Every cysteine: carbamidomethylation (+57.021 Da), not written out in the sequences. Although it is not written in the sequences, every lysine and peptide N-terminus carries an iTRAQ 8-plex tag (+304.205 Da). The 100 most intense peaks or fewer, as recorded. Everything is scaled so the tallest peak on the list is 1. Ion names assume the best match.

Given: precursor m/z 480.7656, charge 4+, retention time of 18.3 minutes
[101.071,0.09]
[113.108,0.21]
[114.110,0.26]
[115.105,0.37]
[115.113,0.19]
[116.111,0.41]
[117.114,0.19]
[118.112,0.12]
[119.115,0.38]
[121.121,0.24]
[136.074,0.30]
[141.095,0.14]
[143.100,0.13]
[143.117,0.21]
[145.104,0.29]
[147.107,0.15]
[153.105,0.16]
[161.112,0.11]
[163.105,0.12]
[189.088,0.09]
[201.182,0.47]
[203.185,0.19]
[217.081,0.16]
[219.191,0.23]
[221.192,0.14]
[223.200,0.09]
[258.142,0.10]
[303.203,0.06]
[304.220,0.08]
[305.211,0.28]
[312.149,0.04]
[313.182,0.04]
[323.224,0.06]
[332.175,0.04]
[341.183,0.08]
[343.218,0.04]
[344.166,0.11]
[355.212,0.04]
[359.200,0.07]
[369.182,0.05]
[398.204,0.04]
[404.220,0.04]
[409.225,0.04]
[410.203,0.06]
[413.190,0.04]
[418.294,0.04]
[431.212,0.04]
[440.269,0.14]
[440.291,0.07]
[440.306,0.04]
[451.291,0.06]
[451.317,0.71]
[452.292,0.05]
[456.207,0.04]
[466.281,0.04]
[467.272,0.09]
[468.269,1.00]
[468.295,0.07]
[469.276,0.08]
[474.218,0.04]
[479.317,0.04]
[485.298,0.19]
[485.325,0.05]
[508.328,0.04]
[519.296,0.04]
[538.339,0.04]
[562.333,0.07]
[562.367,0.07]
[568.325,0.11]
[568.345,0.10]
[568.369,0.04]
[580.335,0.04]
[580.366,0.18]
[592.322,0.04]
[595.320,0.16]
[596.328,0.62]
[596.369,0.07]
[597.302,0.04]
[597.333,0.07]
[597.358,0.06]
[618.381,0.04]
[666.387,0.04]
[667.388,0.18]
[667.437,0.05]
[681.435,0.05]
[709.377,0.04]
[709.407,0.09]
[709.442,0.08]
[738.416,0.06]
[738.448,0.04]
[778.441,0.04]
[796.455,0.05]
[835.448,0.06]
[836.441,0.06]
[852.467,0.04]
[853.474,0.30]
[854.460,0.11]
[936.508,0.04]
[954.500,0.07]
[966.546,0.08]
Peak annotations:
451.317: y1 +K
580.366: y2 +E
667.388: y3 +S
738.416: y4 +A
954.500: y6 +TD
468.269: b1 +Y
596.328: b2 +Q
709.407: b3 +I
796.455: b4 +S
853.474: b5 +G
966.546: b6 +L
562.333: y2-H2O
936.508: y6-H2O
597.302: y9-H2O++
778.441: b4-H2O
835.448: b5-H2O
836.441: b5-NH3
440.291: a1
568.345: a2
681.435: a3
189.088: internal-TD-CO
217.081: internal-TD
258.142: internal-ISG
101.071: imm. Q
136.074: imm. Y
305.211: tag ion
113.108: tag reporter
114.110: tag reporter
115.105: tag reporter
115.113: tag reporter
116.111: tag reporter
117.114: tag reporter
118.112: tag reporter
119.115: tag reporter
121.121: tag reporter
469.276: b1 isotope
597.333: b2 isotope
Peptide call: YQISGLTDASEK, 0.98
Modifications: only the fixed ones | Formula: C70[13C]14H138N20[15N]2O28 | Monoisotopic mass: 1919.0461 Da | Mass error: -6.7 ppm | Share of listed intensity explained: 58% | Bond coverage: 10 of 11 | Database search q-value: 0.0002

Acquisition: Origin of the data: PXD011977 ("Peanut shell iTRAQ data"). The sample was sourced from Arachis hypogaea. Sample conditions: run type: fraction series; material: shell; extract: high-pH reversed-phase peptide fraction; itraq channels: mixed treatment conditions. Digest: trypsin. Spectrometer: TripleTOF 5600.